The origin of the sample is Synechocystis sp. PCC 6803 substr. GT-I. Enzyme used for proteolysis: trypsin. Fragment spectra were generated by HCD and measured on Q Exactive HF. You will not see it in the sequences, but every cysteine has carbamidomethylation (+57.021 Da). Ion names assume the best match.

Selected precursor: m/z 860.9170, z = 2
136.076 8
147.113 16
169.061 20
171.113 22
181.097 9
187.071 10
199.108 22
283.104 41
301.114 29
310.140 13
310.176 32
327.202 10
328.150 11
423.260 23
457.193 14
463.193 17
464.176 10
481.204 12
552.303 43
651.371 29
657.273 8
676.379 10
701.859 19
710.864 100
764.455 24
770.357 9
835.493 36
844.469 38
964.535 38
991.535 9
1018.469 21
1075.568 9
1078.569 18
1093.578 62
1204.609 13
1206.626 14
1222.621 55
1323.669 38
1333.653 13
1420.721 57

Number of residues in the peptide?
Residues: 15.

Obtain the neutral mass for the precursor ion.
The calculation (m/z − 1.00728) × 2 returns 1719.819 Da.

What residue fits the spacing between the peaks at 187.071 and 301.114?
Delta = 114.043; match: asparagine (N) (residue mass 114.043).

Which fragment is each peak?
y1 147.113 | y2 310.176 | y3 423.260 | y4 552.303 | y5 651.371 | y6 764.455 | y7 835.493 | y8 964.535 | y9 1093.578 | y10 1222.621 | y11 1323.669 | y12 1420.721 | y12++ 710.864 | b2 187.071 | b3 301.114 | y9-H2O 1075.568 | y10-H2O 1204.609 | y12-H2O++ 701.859 | b2-H2O 169.061 | b3-H2O 283.104 | b5-H2O 481.204 | internal PT-CO 171.113 | internal PT-H2O 181.097 | internal PT 199.108 | internal PTE-H2O 310.140 | internal PTE 328.150 | internal PTEE 457.193 | internal PTEEEA 657.273 | Y immonium 136.076

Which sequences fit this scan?
EGNPTEEEALVELYK
Estimated confidence: near certain
Competing matches: none close